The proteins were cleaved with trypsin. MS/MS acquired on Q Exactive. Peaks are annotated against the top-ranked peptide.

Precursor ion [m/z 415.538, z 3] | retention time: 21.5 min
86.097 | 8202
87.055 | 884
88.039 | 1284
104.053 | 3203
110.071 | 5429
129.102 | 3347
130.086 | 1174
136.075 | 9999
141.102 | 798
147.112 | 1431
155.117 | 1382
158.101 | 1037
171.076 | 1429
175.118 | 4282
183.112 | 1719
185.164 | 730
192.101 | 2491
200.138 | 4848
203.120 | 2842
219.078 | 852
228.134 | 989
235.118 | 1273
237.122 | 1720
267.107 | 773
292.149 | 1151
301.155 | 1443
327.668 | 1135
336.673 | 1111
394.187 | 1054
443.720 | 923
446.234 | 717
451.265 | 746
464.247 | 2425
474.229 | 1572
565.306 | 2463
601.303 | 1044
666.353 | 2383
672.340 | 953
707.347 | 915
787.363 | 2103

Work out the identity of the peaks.
imm L/I at 86.10 | a1+ at 87.06 | imm D at 88.04 | imm M at 104.05 | imm H at 110.07 | y1+ at 175.12 | a2+ at 200.14 | b2+ at 228.13 | y5-H2O++ at 292.15 | y5++ at 301.16 | y6-H2O++ at 327.67 | y6++ at 336.67 | y7++ at 394.19 | y8++ at 443.72 | y4-H2O+ at 446.23 | y4+ at 464.25 | y5+ at 601.30 | y6+ at 672.34 | y7+ at 787.36

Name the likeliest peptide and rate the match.
NLMVDAHTTSR [99%]

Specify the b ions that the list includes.
b2.

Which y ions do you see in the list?
y1, y4, y5, y6, y7 and y8.

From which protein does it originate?
Pyrophosphate--fructose 6-phosphate 1-phosphotransferase (pfp, A0A0K2GGX4), residues 164 to 174.